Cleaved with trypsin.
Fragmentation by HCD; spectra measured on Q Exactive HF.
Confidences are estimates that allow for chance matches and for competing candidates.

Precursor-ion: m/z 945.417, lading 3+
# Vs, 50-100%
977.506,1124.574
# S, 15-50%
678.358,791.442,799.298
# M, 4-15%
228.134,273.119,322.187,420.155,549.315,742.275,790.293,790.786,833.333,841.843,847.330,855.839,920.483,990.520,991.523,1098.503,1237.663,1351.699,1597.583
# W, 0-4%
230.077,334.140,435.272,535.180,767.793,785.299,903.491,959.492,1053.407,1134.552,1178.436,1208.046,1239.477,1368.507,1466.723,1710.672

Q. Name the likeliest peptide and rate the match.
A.
#1 TGNM[Oxidation]N[Deamidated]FSHFGEEN[Deamidated]NLFGELENLFR [fairly high]

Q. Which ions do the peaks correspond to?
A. NL internal 228.134; N[Deamidated]N internal 230.077; b3 273.119; y2 322.187; FGE internal 334.140; b4 420.155; y3 435.272; b5 535.180; y4 549.315; y5 678.358; b13^2 742.275; b14-H2O^2 790.293; b14-NH3^2 790.786; y6 791.442; b14^2 799.298; b15-NH3^2 847.330; b15^2 855.839; y7 920.483; y8-H2O 959.492; y8 977.506; b9 1053.407; y9 1124.574; y20^2 1208.046; y10 1237.663; b11 1239.477; y11 1351.699; b12 1368.507; y12 1466.723; b14 1597.583; b15 1710.672

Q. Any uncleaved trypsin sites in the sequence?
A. None.

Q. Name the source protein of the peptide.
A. Phosphoribulokinase, chromosomal (cfxP, P19923), residues 62 to 85.

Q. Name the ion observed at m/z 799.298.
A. The ion observed at m/z 799.298 is b14^2. It represents the first 14 residues (TGNMNFSHFGEENN), charge 2+.

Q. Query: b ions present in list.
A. b3, b4, b5, b9, b11, b12, b13, b14 and b15.